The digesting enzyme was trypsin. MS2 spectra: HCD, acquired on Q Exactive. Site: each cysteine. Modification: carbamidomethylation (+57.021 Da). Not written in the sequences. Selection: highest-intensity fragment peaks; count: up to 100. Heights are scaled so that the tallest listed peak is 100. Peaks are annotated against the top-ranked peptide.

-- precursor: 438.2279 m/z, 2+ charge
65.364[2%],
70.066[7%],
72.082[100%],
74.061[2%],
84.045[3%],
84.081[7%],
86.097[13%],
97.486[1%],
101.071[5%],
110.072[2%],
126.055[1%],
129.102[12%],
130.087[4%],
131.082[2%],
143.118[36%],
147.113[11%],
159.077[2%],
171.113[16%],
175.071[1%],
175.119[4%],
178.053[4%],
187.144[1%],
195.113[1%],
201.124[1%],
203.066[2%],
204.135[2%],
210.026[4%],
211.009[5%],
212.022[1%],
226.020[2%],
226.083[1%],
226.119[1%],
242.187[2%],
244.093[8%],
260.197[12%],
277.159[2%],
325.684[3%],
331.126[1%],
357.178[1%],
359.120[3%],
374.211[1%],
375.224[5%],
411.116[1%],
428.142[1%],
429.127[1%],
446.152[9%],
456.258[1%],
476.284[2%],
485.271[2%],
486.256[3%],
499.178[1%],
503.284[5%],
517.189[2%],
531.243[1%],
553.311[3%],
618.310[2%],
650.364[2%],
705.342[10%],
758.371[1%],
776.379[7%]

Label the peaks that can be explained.
147.11: y(1) | 260.20: y(2) | 375.22: y(3) | 503.28: y(4) | 618.31: y(5) | 705.34: y(6) | 776.38: y(7) | 171.11: b(2) | 129.10: y(1)-H2O | 130.09: y(1)-NH3 | 242.19: y(2)-H2O | 485.27: y(4)-H2O | 486.26: y(4)-NH3 | 758.37: y(7)-H2O | 143.12: a(2) | 131.08: int AS-CO | 159.08: int AS | 175.07: int SD-CO | 203.07: int SD | 244.09: int DQ | 331.13: int SDQ | 357.18: int QDL | 359.12: int DQD | 446.15: int SDQD | 72.08: V immonium | 84.05: Q-NH3 immonium | 84.08: K-NH3 immonium | 86.10: L/I immonium | 101.07: Q immonium

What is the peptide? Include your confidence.
VASDQDLK, 99%

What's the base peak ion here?
The ion observed at m/z 72.082 is V immonium. It represents the immonium ion of valine.

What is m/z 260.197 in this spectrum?
Ion y(2) is the peak at m/z 260.197: the last 2 residues (LK), charge 1+.

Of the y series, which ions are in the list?
y1, y2, y3, y4, y5, y6 and y7.